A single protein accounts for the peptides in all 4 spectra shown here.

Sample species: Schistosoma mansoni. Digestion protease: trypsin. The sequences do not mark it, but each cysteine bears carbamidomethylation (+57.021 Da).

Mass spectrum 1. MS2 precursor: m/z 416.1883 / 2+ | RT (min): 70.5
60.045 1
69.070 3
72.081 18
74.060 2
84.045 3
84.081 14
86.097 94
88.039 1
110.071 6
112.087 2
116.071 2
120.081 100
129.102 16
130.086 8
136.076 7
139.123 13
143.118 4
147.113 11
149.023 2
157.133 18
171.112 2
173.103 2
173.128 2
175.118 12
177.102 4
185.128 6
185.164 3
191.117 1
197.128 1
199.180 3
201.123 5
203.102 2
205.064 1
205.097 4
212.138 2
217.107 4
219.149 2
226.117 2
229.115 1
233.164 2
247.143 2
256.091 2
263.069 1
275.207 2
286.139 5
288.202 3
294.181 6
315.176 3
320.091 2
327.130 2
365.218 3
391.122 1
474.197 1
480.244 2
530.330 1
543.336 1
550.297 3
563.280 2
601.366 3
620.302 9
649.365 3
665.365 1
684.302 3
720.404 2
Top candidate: FGM[Oxidation]DAFK [high, 99%]
Fragment ions:
84.08  immonium K-NH3
88.04  immonium D
120.08  immonium F
129.10  y1-H2O
130.09  y1-NH3
147.11  y1
177.10  a2
205.10  b2
294.18  y2
320.09  internal GM[Oxidation]D
365.22  y3
474.20  b5-CH4SO
480.24  y4
563.28  y5-CH4SO
620.30  y6-CH4SO
684.30  y6

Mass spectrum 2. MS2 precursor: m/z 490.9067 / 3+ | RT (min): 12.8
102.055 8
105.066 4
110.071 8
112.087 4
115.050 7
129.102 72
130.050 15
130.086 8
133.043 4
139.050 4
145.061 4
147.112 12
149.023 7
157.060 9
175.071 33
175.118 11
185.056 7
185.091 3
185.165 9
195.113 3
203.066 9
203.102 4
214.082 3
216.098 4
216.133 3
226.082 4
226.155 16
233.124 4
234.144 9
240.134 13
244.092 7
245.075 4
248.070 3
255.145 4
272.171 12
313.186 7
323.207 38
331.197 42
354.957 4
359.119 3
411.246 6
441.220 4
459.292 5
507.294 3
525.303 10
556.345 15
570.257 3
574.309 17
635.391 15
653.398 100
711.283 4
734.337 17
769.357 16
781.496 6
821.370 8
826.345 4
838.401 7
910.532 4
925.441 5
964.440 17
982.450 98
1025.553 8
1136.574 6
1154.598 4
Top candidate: DSNEDEKPPKPSK [high, 99%]
Fragment ions:
102.06  immonium E
129.10  y1-H2O
130.09  y1-NH3
147.11  y1
175.07  a2
185.06  b2-H2O
203.07  b2
216.13  y2-H2O
234.14  y2
313.19  y3-H2O
323.21  internal KPP
331.20  y3
359.12  internal NED
459.29  y4
507.29  internal PPKPS
556.35  y5
635.39  y6-H2O
653.40  y6
781.50  y7
910.53  y8
1025.55  y9
1154.60  y10

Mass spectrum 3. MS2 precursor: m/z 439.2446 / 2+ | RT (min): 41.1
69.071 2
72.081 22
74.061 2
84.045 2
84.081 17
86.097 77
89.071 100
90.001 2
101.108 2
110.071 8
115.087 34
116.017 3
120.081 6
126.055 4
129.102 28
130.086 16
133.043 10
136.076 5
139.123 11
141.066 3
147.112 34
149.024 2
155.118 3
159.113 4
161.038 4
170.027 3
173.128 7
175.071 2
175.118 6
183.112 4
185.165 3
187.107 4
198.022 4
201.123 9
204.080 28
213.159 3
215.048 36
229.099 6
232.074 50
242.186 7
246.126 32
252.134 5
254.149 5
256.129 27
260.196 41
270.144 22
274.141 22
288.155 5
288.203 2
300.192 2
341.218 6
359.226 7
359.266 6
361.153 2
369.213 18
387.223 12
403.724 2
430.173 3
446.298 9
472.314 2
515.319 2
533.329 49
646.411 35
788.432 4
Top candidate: ACISSVLK [high, 99%]
Fragment ions:
72.08  immonium V
84.08  immonium K-NH3
86.10  immonium L/I
101.11  immonium K
129.10  y1-H2O
130.09  y1-NH3
133.04  immonium C(cam)
147.11  y1
159.11  internal SV-CO
173.13  internal IS-CO
175.07  internal SS
183.11  internal IS-H2O
185.17  internal VL-CO
187.11  internal SV
201.12  internal IS
204.08  a2
213.16  internal VL
232.07  b2
242.19  y2-H2O
256.13  internal SSV-H2O
260.20  y2
270.14  internal ISS-H2O
274.14  internal SSV
288.16  internal ISS
300.19  internal SVL
359.27  y3
361.15  internal CIS
387.22  internal ISSV
403.72  y7++
446.30  y4
515.32  y5-H2O
533.33  y5
646.41  y6
788.43  y7-H2O

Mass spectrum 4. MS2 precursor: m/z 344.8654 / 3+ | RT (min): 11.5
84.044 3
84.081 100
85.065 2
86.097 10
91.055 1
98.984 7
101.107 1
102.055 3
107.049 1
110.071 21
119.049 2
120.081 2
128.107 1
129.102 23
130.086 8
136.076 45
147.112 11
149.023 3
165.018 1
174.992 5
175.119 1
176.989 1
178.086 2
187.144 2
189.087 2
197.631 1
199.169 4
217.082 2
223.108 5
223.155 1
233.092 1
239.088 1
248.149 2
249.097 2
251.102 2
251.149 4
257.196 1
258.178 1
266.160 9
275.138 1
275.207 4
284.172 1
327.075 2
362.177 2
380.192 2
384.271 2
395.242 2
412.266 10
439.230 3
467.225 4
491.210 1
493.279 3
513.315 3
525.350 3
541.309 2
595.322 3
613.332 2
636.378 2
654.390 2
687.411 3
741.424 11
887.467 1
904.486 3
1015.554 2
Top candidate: KYSELHKK [high, 99%]
Fragment ions:
84.04  immonium E-H2O
84.08  immonium K-NH3
86.10  immonium L/I
101.11  a1
102.06  immonium E
110.07  immonium H
129.10  y1-H2O
130.09  y1-NH3
136.08  immonium Y
147.11  y1
257.20  y2-H2O
258.18  y2-NH3
275.14  b2-NH3
275.21  y2
380.19  internal ELH
395.24  y3-NH3
412.27  y3
467.23  internal SELH
491.21  b4-NH3
525.35  y4
636.38  y5-H2O
654.39  y5
741.42  y6
887.47  y7-NH3
904.49  y7

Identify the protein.
Elongation factor 1-gamma, putative (G4LXB1).

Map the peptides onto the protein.
ACISSVLK (128-135), KYSELHKK (215-222), DSNEDEKPPKPSK (250-262), FGMDAFK (273-279).

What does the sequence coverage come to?
Of 417 residues, they cover 36 (9%).